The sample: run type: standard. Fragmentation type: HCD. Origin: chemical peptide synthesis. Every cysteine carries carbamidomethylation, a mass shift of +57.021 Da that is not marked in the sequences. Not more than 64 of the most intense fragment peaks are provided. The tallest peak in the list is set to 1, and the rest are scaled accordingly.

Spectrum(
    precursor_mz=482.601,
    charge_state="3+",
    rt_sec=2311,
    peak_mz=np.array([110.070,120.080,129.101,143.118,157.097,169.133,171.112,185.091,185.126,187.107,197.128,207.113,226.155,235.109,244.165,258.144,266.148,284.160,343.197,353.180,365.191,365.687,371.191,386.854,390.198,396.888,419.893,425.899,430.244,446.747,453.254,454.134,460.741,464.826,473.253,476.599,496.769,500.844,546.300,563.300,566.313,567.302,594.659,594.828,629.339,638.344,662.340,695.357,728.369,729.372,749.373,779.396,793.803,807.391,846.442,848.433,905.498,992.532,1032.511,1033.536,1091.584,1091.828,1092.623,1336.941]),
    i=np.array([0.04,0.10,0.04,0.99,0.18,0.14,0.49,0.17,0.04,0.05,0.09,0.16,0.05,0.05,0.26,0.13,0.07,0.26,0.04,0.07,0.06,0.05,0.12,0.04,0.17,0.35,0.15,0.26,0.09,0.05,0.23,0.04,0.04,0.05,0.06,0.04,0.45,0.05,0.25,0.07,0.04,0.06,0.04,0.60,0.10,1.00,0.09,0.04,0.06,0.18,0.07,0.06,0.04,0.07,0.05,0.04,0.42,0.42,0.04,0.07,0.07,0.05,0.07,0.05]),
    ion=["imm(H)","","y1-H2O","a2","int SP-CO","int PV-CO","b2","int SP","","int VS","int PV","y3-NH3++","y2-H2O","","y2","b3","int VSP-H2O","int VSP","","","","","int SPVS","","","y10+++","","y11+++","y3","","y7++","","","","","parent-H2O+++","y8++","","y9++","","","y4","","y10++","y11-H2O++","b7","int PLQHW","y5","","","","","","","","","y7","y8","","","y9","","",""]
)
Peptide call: AVSPVSPLQHWPK [confident]
Molecular formula: C68H104N18O17
Monoisotopic mass: 1444.7827 Da